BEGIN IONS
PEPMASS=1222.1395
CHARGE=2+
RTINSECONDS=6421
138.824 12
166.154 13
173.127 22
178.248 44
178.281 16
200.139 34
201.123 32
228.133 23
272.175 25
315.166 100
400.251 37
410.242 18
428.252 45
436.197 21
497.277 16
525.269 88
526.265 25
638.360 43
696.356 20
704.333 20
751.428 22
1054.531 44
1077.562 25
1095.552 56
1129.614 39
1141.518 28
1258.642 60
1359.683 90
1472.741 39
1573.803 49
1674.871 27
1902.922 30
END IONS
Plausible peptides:
#1 SLNILNNTTLTYTNELIGSSFK (confident)
Modified residues: none
Formula: C108H175N27O37
Monoisotopic mass: 2442.2642 Da
Matched intensity: 69%
Bonds covered: 13 of 21
Precursor neutral mass: 2442.264 Da
Fragment annotation:
m/z 525.269: y5
m/z 638.360: y6
m/z 751.428: y7
m/z 1095.552: y10
m/z 1258.642: y11
m/z 1359.683: y12
m/z 1472.741: y13
m/z 1573.803: y14
m/z 1674.871: y15
m/z 1902.922: y17
m/z 201.123: b2
m/z 315.166: b3
m/z 428.252: b4
m/z 1077.562: y10-18
m/z 410.242: b4-18
m/z 173.127: a2
m/z 200.139: int(LN-28)
m/z 228.133: int(LN)

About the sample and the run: Experimental condition: organism: Saccharomyces cerevisiae. Proteins were cut into peptides with trypsin. The data were collected using HCD fragmentation.